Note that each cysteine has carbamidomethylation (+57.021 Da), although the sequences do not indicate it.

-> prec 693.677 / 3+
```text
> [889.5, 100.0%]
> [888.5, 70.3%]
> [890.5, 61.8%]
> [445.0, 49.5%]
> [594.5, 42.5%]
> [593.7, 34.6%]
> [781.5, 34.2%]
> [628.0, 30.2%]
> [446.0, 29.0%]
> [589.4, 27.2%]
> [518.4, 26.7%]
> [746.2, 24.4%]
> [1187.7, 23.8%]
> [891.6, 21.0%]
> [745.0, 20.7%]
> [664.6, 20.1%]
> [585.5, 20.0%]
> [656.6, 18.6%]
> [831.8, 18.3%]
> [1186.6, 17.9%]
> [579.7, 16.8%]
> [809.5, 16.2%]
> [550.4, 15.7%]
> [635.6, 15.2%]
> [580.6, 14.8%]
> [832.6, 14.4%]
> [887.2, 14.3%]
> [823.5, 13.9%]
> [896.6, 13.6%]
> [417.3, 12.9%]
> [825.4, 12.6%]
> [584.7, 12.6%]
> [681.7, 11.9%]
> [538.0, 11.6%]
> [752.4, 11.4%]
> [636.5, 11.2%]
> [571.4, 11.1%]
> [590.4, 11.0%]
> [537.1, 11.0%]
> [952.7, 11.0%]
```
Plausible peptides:
- IHAEVPLSEM[Oxidation]FGYATQ[Deamidated]LR, probability 75%
- IHAEVP[Oxidation]LSEMFGYATQ[Deamidated]LR, probability 10%
Same sequence; the site is what is uncertain.
Peak labels, taking the likeliest candidate:
```text
> [889.5, 100.0%] (?)
> [888.5, 70.3%] (?)
> [890.5, 61.8%] (?)
> [445.0, 49.5%] (?)
> [594.5, 42.5%] (?)
> [593.7, 34.6%] (?)
> [781.5, 34.2%] (b14++)
> [628.0, 30.2%] (?)
> [446.0, 29.0%] (?)
> [589.4, 27.2%] (y5+)
> [518.4, 26.7%] (y4+)
> [746.2, 24.4%] (b13++)
> [1187.7, 23.8%] (?)
> [891.6, 21.0%] (?)
> [745.0, 20.7%] (?)
> [664.6, 20.1%] (b12++)
> [585.5, 20.0%] (?)
> [656.6, 18.6%] (?)
> [831.8, 18.3%] (?)
> [1186.6, 17.9%] (?)
> [579.7, 16.8%] (?)
> [809.5, 16.2%] (y7+)
> [550.4, 15.7%] (b5+)
> [635.6, 15.2%] (?)
> [580.6, 14.8%] (?)
> [832.6, 14.4%] (?)
> [887.2, 14.3%] (?)
> [823.5, 13.9%] (?)
> [896.6, 13.6%] (b16++)
> [417.3, 12.9%] (y3+)
> [825.4, 12.6%] (?)
> [584.7, 12.6%] (?)
> [681.7, 11.9%] (?)
> [538.0, 11.6%] (?)
> [752.4, 11.4%] (y6+)
> [636.5, 11.2%] (?)
> [571.4, 11.1%] (y5-H2O+)
> [590.4, 11.0%] (y5+ isotope)
> [537.1, 11.0%] (?)
> [952.7, 11.0%] (?)
```

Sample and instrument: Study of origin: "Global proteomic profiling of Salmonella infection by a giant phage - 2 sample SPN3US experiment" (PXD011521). The protein sample was treated with trypsin for digestion. Recorded on LTQ Orbitrap Velos. The fragment scans are low resolution (about ±0.5 m/z).